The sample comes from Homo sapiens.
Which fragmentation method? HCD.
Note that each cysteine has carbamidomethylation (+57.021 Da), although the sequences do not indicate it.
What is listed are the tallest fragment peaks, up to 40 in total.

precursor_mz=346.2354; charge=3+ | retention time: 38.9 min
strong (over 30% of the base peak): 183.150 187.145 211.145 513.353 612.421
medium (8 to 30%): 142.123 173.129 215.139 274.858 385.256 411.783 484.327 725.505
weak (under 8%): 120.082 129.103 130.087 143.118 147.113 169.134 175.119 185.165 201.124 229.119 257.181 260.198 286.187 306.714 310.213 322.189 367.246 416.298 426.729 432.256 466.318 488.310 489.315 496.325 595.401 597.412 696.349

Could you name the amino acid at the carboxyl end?
That is lysine (K).

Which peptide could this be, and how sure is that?
TIPLVPLRK
Est. probability: 0.99

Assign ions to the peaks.
a2 = 187.145, y4 = 513.353, int(IP) = 211.145, int(IP-CO) = 183.150, y5 = 612.421, y6 = 725.505, y7++ = 411.783, b2 = 215.139, y7+++ = 274.858, int(PLV) = 310.213, y4-NH3 = 496.325, y4++ = 257.181, y1-H2O = 129.103, int(PLR) = 367.246, y3 = 416.298, y1 = 147.113, y2-NH3 = 286.187, y1-NH3 = 130.087, y5-NH3 = 595.401, y5++ = 306.714, int(VPLR) = 466.318